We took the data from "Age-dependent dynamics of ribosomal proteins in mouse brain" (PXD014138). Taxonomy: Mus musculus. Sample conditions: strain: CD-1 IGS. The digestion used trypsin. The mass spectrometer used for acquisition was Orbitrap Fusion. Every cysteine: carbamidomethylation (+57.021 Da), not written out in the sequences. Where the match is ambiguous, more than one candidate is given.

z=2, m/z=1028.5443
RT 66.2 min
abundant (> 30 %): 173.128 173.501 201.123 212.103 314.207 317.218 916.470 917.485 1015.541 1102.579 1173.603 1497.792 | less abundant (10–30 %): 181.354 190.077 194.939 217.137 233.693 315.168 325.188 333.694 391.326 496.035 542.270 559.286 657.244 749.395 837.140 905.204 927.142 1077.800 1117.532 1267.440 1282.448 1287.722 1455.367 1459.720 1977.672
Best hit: TVLMNPNIASVQT(+27.99)NEVGLK 35%; else anything else 65%
Matched peaks: [(201.123, "b2"), (1497.792, "y14"), (1173.603, "y11"), (314.207, "b3"), (1102.579, "y10"), (916.470, "y8"), (173.128, "a2"), (212.103, "internal NP"), (1015.541, "y9"), (317.218, "y3"), (542.270, "b5-NH3"), (749.395, "y14++"), (315.168, "internal SVQ"), (325.188, "internal PNI"), (559.286, "b5")]